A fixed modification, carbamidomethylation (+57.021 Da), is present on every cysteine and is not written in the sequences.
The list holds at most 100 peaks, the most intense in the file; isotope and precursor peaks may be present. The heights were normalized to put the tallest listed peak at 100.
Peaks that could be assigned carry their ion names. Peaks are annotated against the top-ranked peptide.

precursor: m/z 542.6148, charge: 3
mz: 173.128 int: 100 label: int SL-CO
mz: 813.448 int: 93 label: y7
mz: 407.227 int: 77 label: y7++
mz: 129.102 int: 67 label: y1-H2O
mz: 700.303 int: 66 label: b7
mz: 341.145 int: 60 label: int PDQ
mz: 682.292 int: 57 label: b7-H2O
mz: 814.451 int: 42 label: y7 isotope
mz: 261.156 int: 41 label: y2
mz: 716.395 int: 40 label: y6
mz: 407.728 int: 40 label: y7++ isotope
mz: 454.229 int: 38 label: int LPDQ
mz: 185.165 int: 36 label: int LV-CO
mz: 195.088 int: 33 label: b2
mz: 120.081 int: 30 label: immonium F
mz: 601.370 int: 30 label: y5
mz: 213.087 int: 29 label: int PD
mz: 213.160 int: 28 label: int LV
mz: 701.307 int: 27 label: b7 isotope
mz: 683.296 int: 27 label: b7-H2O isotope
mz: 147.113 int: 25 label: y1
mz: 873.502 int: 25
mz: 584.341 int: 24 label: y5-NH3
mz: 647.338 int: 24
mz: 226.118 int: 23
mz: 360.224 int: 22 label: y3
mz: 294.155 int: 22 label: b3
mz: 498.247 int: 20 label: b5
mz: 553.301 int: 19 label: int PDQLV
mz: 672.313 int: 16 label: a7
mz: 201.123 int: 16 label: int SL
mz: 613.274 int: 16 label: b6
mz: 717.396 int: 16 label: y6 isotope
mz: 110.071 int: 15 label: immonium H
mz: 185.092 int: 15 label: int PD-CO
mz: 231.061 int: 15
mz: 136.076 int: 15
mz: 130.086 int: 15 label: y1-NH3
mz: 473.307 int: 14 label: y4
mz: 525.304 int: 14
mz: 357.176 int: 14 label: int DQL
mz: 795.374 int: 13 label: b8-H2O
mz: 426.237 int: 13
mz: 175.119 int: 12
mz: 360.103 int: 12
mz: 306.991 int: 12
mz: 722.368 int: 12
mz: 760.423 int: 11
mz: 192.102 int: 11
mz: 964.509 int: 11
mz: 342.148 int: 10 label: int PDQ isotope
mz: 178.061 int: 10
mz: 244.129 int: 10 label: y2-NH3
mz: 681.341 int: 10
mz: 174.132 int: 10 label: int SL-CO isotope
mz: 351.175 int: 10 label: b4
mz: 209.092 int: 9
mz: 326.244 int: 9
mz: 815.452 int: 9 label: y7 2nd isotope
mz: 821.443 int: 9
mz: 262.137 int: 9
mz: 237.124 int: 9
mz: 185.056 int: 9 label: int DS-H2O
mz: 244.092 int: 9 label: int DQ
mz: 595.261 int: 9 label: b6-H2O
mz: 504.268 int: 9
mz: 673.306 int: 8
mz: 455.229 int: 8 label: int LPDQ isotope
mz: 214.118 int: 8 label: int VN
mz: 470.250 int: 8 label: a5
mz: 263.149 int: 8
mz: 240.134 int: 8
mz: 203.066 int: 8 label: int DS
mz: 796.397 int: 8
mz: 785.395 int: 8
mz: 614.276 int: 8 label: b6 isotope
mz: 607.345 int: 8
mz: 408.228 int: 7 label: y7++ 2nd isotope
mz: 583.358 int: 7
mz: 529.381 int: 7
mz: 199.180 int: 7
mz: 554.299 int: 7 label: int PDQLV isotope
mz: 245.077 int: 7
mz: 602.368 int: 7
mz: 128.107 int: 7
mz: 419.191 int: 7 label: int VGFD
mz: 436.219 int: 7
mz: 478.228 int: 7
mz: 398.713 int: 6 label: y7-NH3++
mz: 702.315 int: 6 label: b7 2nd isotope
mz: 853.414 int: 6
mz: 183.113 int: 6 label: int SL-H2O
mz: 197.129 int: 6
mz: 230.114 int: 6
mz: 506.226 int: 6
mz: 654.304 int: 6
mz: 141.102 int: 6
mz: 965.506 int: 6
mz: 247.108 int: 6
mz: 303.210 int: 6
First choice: GHVGFDSLPDQLVNK, probability 0.99
Elemental formula: C72H112N20O23 | Error: +1.0 ppm | Matched intensity: 76% | Bond coverage: 13 of 14 | Order taken from the database: G1-H2

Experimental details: Material from Homo sapiens was analysed. The technique used to fragment the peptides was HCD.